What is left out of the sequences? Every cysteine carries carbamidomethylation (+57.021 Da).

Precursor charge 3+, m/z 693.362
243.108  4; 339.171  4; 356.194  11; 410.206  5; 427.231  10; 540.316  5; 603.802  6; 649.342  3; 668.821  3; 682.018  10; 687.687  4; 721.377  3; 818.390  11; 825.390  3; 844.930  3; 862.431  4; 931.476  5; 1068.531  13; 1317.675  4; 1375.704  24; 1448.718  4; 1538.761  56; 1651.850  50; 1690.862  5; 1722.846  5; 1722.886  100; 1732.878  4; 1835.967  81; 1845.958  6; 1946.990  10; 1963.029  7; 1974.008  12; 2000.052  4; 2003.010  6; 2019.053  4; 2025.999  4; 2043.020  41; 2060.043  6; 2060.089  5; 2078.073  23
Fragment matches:
243.11: b2
339.17: b3-NH3
356.19: b3
410.21: b4-NH3
427.23: b4
540.32: b5
687.69: p-NH3+++
818.39: y7
931.48: y8
1068.53: y9
1375.70: y12
1538.76: y13
1651.85: y14
1722.89: y15
1835.97: y16
1946.99: y17-NH3
2078.07: p
Matches:
* NQLAIYGIHHLGDEEIQK	good, 90%
Modified residues: none
Chemical formula: C92H144N26O29
Explained intensity: 73%
Backbone bonds with an ion: 8 of 17
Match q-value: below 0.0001
Taxon: Chryseobacterium nematophagum
Precursor neutral mass: 2077.064 Da
Stretches of unproven order: N1-Q2, G7-H9, G12-K18

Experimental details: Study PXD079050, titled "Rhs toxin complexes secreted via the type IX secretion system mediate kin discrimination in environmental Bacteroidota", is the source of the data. Source organism: Chryseobacterium nematophagum. Experimental condition: material: culture supernatant (secreted proteins); time: overnight culture; extract: TCA precipitation. Digestion was done with trypsin. Acquisition was done on timsTOF HT.